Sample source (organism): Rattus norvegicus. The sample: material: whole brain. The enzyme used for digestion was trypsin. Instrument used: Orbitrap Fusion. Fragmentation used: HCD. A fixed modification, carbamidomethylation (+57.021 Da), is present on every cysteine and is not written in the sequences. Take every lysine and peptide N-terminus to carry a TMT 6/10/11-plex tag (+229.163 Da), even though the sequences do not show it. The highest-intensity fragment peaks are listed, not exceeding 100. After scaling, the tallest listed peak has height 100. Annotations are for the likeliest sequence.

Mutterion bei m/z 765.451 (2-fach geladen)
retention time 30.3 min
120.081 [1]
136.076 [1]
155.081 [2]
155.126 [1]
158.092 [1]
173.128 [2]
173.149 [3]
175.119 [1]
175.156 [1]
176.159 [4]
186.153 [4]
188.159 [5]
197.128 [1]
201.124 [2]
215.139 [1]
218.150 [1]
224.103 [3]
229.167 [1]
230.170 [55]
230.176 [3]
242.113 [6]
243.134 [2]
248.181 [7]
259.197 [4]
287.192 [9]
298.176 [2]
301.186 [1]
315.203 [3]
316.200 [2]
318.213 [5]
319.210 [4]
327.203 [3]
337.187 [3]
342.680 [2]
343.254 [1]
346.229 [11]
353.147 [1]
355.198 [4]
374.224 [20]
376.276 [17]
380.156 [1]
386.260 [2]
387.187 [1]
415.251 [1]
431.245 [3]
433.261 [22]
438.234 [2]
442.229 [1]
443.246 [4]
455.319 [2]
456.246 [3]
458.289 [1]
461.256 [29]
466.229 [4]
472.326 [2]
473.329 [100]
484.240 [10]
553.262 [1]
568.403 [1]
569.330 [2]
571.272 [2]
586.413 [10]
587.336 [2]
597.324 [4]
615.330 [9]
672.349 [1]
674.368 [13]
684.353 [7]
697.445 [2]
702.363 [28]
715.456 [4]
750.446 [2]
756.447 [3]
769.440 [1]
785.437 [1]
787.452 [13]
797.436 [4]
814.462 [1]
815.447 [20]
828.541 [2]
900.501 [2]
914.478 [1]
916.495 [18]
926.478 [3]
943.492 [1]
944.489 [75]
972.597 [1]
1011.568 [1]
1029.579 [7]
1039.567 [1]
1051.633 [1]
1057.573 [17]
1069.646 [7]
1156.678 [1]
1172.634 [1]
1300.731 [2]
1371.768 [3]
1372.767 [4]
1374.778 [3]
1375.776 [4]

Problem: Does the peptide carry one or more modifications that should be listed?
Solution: None to report.

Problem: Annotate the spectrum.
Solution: 376.276 y1 +K, 473.329 y2 +P, 586.413 y3 +I, 715.456 y4 +E, 828.541 y5 +L, 458.289 y6 2+ +S, 972.597 y7 +G, 1069.646 y8 +P, 1156.678 y9 +S, 287.192 b1 +G, 374.224 b2 +S, 461.256 b3 +S, 615.330 b5 +PG, 702.363 b6 +S, 815.447 b7 +L, 944.489 b8 +E, 1057.573 b9 +I, 455.319 y2-H2O, 568.403 y3-H2O, 697.445 y4-H2O, 1051.633 y8-H2O, 443.246 b3-H2O, 597.324 b5-H2O, 684.353 b6-H2O, 797.436 b7-H2O, 926.478 b8-H2O, 1039.567 b9-H2O, 259.197 a1, 346.229 a2, 433.261 a3, 587.336 a5, 674.368 a6, 787.452 a7, 916.495 a8, 1029.579 a9, 756.447 parent-H2O 2+, 155.081 int. PG, 173.128 int. SL-CO, 201.124 int. SL, 215.139 int. LE-CO, 224.103 int. SPG-H2O, 242.113 int. SPG, 243.134 int. LE, 355.198 int. PGSL, 387.187 int. GSLE, 484.240 int. PGSLE, 230.170 tag ion

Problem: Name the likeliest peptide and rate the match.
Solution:
1) GSSPGSLEIPK - high, 99%

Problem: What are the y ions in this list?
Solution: y1, y2, y3, y4, y5, y6, y7, y8 and y9.

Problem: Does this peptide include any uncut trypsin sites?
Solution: Count: 0.

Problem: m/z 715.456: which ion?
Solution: The m/z 715.456 peak is y4, meaning the last 4 residues (EIPK), charge 1+.